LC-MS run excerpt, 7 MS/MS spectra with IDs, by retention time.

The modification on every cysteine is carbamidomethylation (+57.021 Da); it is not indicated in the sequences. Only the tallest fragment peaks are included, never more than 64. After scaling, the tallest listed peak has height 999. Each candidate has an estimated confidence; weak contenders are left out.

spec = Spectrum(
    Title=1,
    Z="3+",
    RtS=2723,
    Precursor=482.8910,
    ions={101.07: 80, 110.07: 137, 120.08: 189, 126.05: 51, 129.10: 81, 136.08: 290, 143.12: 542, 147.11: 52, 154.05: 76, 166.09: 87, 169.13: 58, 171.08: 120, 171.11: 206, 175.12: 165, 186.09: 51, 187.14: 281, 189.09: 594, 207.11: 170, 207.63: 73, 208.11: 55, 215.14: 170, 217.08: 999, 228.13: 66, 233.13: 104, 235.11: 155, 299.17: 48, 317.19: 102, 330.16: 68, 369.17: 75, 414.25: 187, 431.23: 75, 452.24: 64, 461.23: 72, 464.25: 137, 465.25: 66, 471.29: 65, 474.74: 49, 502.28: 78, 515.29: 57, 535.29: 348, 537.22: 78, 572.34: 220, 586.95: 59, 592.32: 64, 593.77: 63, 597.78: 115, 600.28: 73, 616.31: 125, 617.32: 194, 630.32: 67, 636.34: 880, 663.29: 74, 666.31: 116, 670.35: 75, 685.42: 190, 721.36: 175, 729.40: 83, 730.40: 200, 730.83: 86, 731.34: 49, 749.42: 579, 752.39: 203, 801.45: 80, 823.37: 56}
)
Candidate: M(+15.99)LIDASHEEETR
Est. probability: 90%
Runners-up: none
Mods: oxidation on M1; Matched intensity: 6%; Backbone bonds with an ion: 4 of 11
Assigned peaks:
ion	m/z
y1	175.12
imm(H)	110.07
a2	233.13
y9^2	537.22
y5	663.29
y10^2	593.77
Apparently also in the isolation window: SEITAAM(+15.99)VK (2+), giving y1 147.11, b2 217.08, b3 330.16, y4 464.25, y5 535.29, y6 636.34, y7 749.42

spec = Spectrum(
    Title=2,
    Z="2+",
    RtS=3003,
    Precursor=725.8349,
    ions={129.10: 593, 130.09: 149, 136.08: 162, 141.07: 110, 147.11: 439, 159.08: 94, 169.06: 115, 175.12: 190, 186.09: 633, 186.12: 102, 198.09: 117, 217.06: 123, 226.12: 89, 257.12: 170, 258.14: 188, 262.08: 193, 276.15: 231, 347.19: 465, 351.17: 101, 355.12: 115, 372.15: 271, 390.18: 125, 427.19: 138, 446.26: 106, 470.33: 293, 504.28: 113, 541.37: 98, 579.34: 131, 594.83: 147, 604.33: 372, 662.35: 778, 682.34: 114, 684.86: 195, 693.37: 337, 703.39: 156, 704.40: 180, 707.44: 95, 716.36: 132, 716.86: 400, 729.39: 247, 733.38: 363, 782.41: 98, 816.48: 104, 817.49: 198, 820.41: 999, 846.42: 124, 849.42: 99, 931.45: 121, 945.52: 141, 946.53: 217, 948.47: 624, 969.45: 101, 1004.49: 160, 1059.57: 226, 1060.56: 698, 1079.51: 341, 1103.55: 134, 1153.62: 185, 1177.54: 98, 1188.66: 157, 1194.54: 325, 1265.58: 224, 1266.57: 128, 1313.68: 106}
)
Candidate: ANADMQSAGTSLER
Est. probability: 99%
Runners-up: none
Mods: none; Matched intensity: 37%; Backbone bonds with an ion: 9 of 13
Assigned peaks:
ion	m/z
y8	820.41
y6	662.35
b2	186.09
y9	948.47
y7	733.38
y10	1079.51
y11	1194.54
b4	372.15
y12	1265.58
y1	175.12
b3	257.12
y7-NH3	716.36
y9-NH3	931.45
b2-NH3	169.06
b4-NH3	355.12
y4	504.28
Apparently also in the isolation window: M(+15.99)NKNELVSAVAEK (2+), giving y1 147.11, b2 262.08, y2 276.15, y3 347.19, b3 390.18, y4 446.26, y6 604.33, y8 816.48, y9 945.52, y10 1059.57

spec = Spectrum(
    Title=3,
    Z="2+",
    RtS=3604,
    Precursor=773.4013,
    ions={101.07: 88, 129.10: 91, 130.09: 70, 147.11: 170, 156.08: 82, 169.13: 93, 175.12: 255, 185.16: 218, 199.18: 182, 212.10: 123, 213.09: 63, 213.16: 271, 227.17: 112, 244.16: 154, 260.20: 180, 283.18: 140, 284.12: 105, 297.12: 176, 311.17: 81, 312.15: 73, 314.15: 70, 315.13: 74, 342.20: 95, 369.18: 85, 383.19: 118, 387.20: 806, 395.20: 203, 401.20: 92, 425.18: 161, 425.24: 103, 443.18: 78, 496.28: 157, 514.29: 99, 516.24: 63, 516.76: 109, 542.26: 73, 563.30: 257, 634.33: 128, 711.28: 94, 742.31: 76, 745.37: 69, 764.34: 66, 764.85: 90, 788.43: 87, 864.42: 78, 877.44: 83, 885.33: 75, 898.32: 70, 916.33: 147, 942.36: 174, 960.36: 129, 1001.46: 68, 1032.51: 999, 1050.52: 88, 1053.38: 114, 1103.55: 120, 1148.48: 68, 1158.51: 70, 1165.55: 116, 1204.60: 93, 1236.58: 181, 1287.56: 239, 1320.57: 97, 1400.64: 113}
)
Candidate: IVETAPATEAPAPAAH
Est. probability: 99%
Runners-up: none
Mods: none; Matched intensity: 35%; Backbone bonds with an ion: 9 of 15
Assigned peaks:
ion	m/z
y11	1032.51
b2	213.16
y6	563.30
a2	185.16
y4	395.20
b5-H2O	496.28
y7	634.33
y12	1103.55
y11^2	516.76
b4-H2O	425.24
b5	514.29
b3	342.20
y13	1204.60
internal VETA	401.20
y1	156.08
internal APAA	311.17
y9	864.42

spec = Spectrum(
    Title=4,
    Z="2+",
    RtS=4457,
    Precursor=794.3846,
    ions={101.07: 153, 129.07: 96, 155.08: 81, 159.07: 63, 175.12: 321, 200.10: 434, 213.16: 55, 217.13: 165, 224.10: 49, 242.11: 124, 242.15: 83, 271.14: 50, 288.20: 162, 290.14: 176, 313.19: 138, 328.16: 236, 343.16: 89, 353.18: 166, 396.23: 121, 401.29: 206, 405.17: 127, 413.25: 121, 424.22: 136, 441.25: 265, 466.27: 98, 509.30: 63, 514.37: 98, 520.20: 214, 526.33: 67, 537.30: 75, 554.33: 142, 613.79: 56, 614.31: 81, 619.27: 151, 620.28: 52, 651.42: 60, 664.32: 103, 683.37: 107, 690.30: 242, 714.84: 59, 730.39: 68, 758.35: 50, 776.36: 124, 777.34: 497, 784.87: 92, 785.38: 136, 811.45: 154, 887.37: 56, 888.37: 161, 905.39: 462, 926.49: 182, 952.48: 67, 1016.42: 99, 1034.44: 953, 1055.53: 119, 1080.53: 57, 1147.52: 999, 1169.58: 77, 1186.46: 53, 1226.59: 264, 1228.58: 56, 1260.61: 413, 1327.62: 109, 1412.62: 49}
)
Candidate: GAAQLLEQSAVDDDR
Est. probability: 99%
Runners-up: none
Mods: none; Matched intensity: 67%; Backbone bonds with an ion: 13 of 14
Assigned peaks:
ion	m/z
y10	1147.52
y9	1034.44
y7	777.34
y8	905.39
b3	200.10
y11	1260.61
y1	175.12
b5	441.25
y6	690.30
b4	328.16
y4	520.20
y2	290.14
y8-NH3	888.37
a2	101.07
y5	619.27
b6	554.33
internal AQL	313.19
b5-NH3	424.22
p-H2O^2	785.38
y3	405.17
a5	413.25
b7	683.37
y9-H2O	1016.42
b2	129.07
internal QL	242.15
b6-NH3	537.30
internal SA	159.07
internal AAQ	271.14

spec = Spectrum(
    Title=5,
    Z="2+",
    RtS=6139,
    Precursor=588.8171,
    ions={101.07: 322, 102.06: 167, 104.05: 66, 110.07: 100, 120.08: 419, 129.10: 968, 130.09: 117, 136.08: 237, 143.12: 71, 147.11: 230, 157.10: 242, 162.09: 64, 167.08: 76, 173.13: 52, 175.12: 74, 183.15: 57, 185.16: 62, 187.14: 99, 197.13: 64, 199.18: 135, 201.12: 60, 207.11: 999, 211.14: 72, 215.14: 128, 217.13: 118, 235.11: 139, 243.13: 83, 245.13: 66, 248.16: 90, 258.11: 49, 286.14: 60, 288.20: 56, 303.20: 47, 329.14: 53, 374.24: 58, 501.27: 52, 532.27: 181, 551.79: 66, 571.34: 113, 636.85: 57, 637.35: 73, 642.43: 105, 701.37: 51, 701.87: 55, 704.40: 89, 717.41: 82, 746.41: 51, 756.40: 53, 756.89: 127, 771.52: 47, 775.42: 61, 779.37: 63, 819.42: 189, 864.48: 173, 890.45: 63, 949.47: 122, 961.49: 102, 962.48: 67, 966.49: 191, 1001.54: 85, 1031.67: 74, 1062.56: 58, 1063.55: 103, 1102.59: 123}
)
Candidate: LPFDSLSELR
Est. probability: 99%
Runners-up: none
Mods: none; Matched intensity: 21%; Backbone bonds with an ion: 6 of 9
Assigned peaks:
ion	m/z
imm(F)	120.08
y8	966.49
y7	819.42
y9^2	532.27
imm(E)	102.06
y8-NH3	949.47
y9	1063.55
y6	704.40
y1	175.12
b2	211.14
a2	183.15
y2	288.20
Apparently also in the isolation window: SFQEAVTHFETLAGVK (3+), giving y1 147.11, b2 235.11, y3 303.20, y4 374.24, y7 717.41, y8 864.48, y9 1001.54, y10 1102.59

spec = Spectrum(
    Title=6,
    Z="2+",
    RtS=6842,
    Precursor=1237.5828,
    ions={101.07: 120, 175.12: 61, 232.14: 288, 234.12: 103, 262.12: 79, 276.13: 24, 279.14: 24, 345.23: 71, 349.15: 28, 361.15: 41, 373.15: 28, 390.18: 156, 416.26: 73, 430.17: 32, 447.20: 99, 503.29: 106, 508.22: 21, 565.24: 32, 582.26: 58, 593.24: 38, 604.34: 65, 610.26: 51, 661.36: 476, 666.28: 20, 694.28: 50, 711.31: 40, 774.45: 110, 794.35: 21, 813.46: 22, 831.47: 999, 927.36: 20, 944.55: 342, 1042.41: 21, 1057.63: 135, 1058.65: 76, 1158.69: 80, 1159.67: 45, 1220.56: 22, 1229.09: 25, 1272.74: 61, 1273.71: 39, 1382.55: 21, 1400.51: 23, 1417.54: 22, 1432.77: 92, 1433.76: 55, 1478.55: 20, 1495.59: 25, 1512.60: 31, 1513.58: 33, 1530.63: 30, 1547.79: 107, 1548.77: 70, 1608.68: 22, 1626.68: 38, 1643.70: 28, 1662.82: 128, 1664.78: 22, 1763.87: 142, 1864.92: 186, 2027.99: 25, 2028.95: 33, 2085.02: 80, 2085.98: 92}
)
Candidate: NFQGYTTDDCNTLIGLGTSAIGR
Est. probability: 99%
Runners-up: none
Mods: only the fixed ones; Matched intensity: 87%; Backbone bonds with an ion: 21 of 22
Assigned peaks:
ion	m/z
y9	831.47
y7	661.36
y10	944.55
y2	232.14
y18	1864.92
b3	390.18
y17	1763.87
y11	1057.63
y16	1662.82
imm(Q)	101.07
y8	774.45
y15	1547.79
y5	503.29
a2	234.12
b4	447.20
y14	1432.77
y20	2085.02
y12	1158.69
b2	262.12
y4	416.26
y3	345.23
y6	604.34
y1	175.12
y13	1272.74
a5	582.26
b5	610.26
b6-NH3	694.28
b6	711.31
b5-NH3	593.24
b14-NH3	1626.68
b13-NH3	1513.58
b4-NH3	430.17
b13-H2O	1512.60
b13	1530.63
b3-NH3	373.15
internal QGY	349.15
b14	1643.70
y19	2027.99
p-NH3^2	1229.09
internal FQ	276.13
b12-NH3	1400.51
b12	1417.54
y9-H2O	813.46
b7-H2O	794.35
b9	1042.41

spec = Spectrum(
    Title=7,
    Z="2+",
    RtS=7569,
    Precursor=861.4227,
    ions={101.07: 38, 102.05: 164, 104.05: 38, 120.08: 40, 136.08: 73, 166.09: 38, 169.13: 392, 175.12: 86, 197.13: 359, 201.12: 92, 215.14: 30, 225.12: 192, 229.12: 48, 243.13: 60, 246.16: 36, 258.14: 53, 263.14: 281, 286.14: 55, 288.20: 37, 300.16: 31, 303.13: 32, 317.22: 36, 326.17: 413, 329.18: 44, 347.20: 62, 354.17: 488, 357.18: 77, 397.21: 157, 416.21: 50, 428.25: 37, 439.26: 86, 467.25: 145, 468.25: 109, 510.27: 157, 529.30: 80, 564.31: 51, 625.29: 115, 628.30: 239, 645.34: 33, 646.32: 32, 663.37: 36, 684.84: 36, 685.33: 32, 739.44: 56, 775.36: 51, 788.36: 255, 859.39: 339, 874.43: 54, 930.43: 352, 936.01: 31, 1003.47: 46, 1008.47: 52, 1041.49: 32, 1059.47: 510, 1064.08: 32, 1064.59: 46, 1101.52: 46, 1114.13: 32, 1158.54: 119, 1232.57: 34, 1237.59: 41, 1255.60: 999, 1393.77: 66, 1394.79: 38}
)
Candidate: (-17.03)-QLELPVEAAYDYTAR
Est. probability: 99%
Runners-up: none
Mods: cyclisation to pyroglutamate on the N-terminus; Matched intensity: 74%; Backbone bonds with an ion: 13 of 14
Assigned peaks:
ion	m/z
y11	1255.60
y9	1059.47
b3	354.17
a3	326.17
a2	197.13
y8	930.43
y7	859.39
y6	788.36
y11^2	628.30
b2	225.12
imm(E)	102.05
internal PVEA	397.21
y4	510.27
b4	467.25
y10	1158.54
y5	625.29
internal PVEAA	468.25
internal VE-CO	201.12
y1	175.12
a4	439.26
imm(Y)	136.08
y3	347.20
internal LE	243.13
internal VE	229.12
y11-H2O	1237.59
imm(Q)	101.07
y2	246.16
b6	663.37
y12^2	684.84
internal VEA	300.16
internal LE-CO	215.14

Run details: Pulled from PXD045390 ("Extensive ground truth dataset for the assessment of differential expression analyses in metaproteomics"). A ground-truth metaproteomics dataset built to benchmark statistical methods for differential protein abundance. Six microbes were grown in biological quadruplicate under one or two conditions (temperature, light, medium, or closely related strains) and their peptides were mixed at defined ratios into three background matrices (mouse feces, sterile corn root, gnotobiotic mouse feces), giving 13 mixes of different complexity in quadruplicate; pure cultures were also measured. The protease here was trypsin. Tandem mass spectra were obtained on Orbitrap Exploris 480 by means of HCD fragmentation.